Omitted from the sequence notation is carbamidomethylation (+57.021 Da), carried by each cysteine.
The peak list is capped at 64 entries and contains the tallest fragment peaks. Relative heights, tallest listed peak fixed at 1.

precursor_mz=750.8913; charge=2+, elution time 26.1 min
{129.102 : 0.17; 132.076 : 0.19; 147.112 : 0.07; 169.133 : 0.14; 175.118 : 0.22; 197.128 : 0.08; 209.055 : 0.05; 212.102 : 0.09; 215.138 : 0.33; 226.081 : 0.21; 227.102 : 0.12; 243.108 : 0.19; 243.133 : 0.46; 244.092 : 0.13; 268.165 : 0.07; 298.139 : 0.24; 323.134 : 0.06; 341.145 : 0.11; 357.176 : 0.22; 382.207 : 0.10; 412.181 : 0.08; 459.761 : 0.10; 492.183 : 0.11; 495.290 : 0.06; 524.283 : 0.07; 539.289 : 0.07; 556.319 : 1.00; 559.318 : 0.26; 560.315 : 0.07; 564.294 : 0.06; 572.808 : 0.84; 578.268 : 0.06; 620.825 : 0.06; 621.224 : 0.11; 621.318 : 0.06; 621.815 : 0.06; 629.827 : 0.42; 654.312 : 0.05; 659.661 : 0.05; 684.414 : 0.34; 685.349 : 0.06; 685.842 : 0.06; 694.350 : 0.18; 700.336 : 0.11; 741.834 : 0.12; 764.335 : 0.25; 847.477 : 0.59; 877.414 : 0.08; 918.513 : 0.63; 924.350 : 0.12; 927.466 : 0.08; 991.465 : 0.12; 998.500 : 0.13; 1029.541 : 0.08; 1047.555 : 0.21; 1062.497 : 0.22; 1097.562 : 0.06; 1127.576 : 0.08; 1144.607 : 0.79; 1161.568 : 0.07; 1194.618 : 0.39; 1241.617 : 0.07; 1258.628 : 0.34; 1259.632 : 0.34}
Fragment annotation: 175.118 (y1); 212.102 (internal-NP); 215.138 (a2); 226.081 (internal-EN-H2O); 227.102 (internal-PE); 243.133 (b2); 244.092 (internal-EN); 298.139 (internal-PEA); 323.134 (internal-ENP-H2O); 341.145 (internal-ENP); 357.176 (b3); 382.207 (internal-PNAV); 412.181 (internal-NPEA); 459.761 (y8^2); 524.283 (y9^2); 539.289 (y5-NH3); 556.319 (y5); 564.294 (y10-NH3^2); 572.808 (y10^2); 620.825 (y11-H2O^2); 621.318 (y11-NH3^2); 621.815 (y11-NH3^2 M+1); 629.827 (y11^2); 654.312 (b6); 684.414 (y6); 685.349 (y12-H2O^2); 685.842 (y12-NH3^2); 694.350 (y12^2); 847.477 (y7); 918.513 (y8); 1029.541 (y9-H2O); 1047.555 (y9); 1127.576 (y10-NH3); 1144.607 (y10); 1241.617 (y11-NH3)
Peptide matches: {"IENPEAYKPNAVR": "near certain"}
Modified residues: none | Formula: C66H105N19O21 | Mass error: -3.5 ppm | Cleavages seen: 9 of 12 | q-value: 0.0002 | Source protein: Anaerobic ribonucleoside-triphosphate reductase (Fjoh_4058, A5FCK4) | Position in protein: 401-413 | Organism: Flavobacterium johnsoniae | Precursor neutral mass: 1499.768 Da | Order taken from the database: P9-V12

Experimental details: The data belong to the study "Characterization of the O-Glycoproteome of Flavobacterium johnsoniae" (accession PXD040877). The sample was prepared from Flavobacterium johnsoniae UW101. The sample: strain: UW101; extract: SDS-PAGE gel bands, trypsin digest. The sample was digested using trypsin. These spectra were measured on Orbitrap Fusion Lumos.